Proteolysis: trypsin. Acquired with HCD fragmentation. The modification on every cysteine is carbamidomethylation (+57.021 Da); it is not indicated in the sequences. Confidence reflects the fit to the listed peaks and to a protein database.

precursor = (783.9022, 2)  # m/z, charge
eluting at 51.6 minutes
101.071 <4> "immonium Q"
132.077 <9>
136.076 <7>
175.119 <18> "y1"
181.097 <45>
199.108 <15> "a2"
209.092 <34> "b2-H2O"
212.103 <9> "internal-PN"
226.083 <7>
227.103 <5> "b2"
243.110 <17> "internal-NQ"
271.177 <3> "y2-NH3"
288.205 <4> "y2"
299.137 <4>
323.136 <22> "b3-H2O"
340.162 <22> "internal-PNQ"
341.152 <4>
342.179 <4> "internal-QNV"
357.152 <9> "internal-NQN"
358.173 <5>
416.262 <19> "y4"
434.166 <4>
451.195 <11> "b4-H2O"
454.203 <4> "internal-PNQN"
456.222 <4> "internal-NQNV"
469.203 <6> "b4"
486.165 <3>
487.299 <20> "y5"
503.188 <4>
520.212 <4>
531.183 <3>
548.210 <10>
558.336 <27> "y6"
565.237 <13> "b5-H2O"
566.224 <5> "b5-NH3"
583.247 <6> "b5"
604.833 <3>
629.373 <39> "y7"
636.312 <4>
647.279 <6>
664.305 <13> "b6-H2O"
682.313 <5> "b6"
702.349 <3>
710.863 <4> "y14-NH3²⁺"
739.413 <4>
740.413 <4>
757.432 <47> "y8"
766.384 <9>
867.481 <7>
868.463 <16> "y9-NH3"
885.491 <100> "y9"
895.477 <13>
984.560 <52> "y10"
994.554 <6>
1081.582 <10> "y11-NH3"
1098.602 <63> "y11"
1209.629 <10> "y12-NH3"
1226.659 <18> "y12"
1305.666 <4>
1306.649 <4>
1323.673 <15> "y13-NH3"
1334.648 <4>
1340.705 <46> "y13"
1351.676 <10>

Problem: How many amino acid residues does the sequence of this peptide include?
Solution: A total of 15 residues.

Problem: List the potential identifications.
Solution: {"[Acetyl]-SPNQNVQQAAAGALR": 0.99}